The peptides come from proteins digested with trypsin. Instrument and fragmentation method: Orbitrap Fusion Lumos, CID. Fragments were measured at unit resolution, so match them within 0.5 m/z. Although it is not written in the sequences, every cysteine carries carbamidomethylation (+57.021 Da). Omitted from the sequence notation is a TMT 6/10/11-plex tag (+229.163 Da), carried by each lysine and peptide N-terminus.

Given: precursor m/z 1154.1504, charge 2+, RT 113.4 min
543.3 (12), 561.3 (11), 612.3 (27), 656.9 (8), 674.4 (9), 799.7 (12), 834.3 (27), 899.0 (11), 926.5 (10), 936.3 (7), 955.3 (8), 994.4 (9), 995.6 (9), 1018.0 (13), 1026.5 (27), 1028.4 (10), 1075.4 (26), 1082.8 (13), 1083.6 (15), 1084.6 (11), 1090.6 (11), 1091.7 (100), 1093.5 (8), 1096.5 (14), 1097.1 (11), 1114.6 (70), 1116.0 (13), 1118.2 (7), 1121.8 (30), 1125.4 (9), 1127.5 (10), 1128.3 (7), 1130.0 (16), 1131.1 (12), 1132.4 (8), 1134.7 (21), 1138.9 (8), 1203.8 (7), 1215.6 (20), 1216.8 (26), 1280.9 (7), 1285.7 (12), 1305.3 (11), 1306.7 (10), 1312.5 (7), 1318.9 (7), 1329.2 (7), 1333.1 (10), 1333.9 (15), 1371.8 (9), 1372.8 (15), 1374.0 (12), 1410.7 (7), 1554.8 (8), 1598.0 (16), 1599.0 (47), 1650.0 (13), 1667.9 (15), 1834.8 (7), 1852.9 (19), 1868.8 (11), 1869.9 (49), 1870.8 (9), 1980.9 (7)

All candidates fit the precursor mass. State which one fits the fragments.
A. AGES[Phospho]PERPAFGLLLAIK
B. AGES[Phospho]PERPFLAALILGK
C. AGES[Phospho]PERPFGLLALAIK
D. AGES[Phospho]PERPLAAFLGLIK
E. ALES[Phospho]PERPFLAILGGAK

E

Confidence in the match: 0.99
Annotated peaks:
543.3,b3
561.3,y4
612.3,b4-H3PO4
674.4,y5
799.7,y13²⁺
834.3,y14-H3PO4²⁺
936.3,b6
955.3,y16-H3PO4²⁺
994.4,b7-H3PO4
1075.4,b7-NH3
1091.7,b8-H3PO4
1215.6,y10
1371.8,y11
1598.0,y13